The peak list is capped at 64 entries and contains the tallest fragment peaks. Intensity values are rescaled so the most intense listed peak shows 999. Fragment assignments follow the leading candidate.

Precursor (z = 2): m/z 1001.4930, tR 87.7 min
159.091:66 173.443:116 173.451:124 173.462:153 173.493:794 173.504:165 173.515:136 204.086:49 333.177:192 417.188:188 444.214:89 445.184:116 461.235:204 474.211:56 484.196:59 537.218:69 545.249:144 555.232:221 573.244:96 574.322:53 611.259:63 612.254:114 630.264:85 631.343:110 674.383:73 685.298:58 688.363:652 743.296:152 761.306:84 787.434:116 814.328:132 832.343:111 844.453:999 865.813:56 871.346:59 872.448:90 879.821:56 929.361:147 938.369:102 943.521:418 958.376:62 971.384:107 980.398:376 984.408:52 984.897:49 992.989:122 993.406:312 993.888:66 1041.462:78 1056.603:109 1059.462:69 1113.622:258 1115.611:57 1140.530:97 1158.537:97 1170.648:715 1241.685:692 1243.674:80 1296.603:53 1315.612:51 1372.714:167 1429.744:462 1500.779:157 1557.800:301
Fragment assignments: 333.18 (y3) | 461.24 (y4) | 574.32 (y5) | 631.34 (y6) | 688.36 (y7) | 787.43 (y8) | 844.45 (y9) | 943.52 (y10) | 1056.60 (y11) | 1113.62 (y12) | 1170.65 (y13) | 1241.69 (y14) | 1372.71 (y15) | 1429.74 (y16) | 1500.78 (y17) | 1557.80 (y18) | 872.45 (y19++) | 445.18 (b5) | 573.24 (b7) | 630.26 (b8) | 761.31 (b9) | 832.34 (b10) | 1059.46 (b13) | 1158.54 (b14) | 444.21 (y4-NH3) | 484.20 (b6-H2O) | 555.23 (b7-H2O) | 612.25 (b8-H2O) | 743.30 (b9-H2O) | 814.33 (b10-H2O) | 871.35 (b11-H2O) | 1041.46 (b13-H2O) | 1140.53 (b14-H2O) | 1296.60 (b16-H2O) | 417.19 (a5) | 545.25 (a7) | 992.99 (prec-NH3++) | 159.09 (W immonium)
Best match: GGSGWGAGMAGGLVGVGGIQGEK
Match confidence: almost certain
Next best: none close
PTMs: none
Molecular formula: C85H136N26O28S
Theoretical neutral mass: 2000.9738 Da
Mass error: -1.2 ppm
Explained intensity: 70%
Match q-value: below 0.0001
Protein match: Keratin 18 (KRT18, A0A5G2RBD3)
Residues: 52-74
Protein's organism: Sus scrofa
Observed mass: 2000.971 Da

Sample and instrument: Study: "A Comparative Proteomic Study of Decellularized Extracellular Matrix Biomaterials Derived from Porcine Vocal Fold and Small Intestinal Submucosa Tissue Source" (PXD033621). Derived from Sus scrofa. Conditions of this sample: material: vocal fold; treatment: decellularized. Protein cleavage by trypsin. The peptides were measured on Orbitrap Fusion.